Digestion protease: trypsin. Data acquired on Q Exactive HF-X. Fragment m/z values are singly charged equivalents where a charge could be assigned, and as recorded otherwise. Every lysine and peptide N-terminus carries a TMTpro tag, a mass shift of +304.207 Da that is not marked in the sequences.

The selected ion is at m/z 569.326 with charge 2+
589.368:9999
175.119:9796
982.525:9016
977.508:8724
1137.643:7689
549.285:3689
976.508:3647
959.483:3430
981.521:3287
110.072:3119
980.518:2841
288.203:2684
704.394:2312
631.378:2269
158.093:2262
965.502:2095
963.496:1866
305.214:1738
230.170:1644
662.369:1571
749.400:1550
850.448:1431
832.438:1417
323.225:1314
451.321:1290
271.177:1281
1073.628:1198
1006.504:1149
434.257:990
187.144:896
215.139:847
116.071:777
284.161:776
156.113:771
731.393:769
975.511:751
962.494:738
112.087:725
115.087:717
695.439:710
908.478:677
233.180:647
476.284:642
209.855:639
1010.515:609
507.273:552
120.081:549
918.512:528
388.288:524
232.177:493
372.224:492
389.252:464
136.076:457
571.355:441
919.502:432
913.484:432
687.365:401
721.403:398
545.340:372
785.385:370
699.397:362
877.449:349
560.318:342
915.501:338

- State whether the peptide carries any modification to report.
  Nope.

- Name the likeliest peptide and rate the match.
  EDLSTLR (almost certain)

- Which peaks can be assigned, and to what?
  589.368 -> y5, 175.119 -> y1, 1137.643 -> parent, 549.285 -> b2, 288.203 -> y2, 704.394 -> y6, 158.093 -> y1-NH3, 305.214 -> intact tag, 662.369 -> b3, 749.400 -> b4, 850.448 -> b5, 832.438 -> b5-H2O, 271.177 -> y2-NH3, 434.257 -> b1, 731.393 -> b4-H2O, 112.087 -> Imm-R-NH3, 476.284 -> y4, 372.224 -> y3-NH3, 389.252 -> y3, 571.355 -> y5-H2O, 687.365 -> y6-NH3, 721.403 -> a4, 560.318 -> parent-H2O 2+

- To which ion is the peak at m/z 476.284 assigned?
  The ion y4 accounts for m/z 476.284: the last 4 residues (STLR), charge 1+.